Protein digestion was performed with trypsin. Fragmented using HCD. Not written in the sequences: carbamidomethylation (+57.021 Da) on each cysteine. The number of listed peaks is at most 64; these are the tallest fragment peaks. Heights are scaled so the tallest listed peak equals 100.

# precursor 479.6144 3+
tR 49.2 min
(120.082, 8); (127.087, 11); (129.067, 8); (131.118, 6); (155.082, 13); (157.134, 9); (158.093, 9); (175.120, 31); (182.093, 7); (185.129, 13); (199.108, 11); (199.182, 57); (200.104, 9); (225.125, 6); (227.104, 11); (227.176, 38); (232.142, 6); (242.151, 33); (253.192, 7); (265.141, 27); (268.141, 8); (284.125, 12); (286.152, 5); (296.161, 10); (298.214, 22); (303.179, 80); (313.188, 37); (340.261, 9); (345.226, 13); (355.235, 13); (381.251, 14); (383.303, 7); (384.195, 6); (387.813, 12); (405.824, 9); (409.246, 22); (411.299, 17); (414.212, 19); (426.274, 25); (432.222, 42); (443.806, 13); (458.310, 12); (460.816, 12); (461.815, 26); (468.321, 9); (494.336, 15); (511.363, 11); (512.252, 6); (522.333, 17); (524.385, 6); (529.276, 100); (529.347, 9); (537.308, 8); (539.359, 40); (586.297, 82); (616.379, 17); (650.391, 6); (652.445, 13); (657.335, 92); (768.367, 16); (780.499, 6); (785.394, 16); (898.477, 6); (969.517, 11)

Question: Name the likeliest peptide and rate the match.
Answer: LLLQALQAGPEGAR, 99%

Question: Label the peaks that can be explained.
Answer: 175.120 = y1 +R; 303.179 = y3 +GA; 432.222 = y4 +E; 529.276 = y5 +P; 265.141 = y5++; 586.297 = y6 +G; 657.335 = y7 +A; 785.394 = y8 +Q; 898.477 = y9 +L; 969.517 = y10 +A; 227.176 = b2 +LL; 340.261 = b3 +L; 468.321 = b4 +Q; 539.359 = b5 +A; 652.445 = b6 +L; 780.499 = b7 +Q; 158.093 = y1-NH3; 286.152 = y3-NH3; 414.212 = y4-H2O; 512.252 = y5-NH3; 768.367 = y8-NH3; 384.195 = y8-H2O++; 522.333 = b5-NH3; 199.182 = a2; 511.363 = a5; 127.087 = internal GP-CO; 129.067 = internal AG; 155.082 = internal GP; 157.134 = internal AL-CO; 185.129 = internal AL; 199.108 = internal PE-CO; 200.104 = internal QA; 227.104 = internal PE; 242.151 = internal LQ; 284.125 = internal GPE; 313.188 = internal LQA; 355.235 = internal LLQ; 426.274 = internal LLQA

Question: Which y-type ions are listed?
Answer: y1, y3, y4, y5, y6, y7, y8, y9 and y10.

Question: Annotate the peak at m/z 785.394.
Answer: m/z 785.394 = y8; the last 8 residues (QAGPEGAR), charge 1+.

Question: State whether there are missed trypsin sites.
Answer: Zero.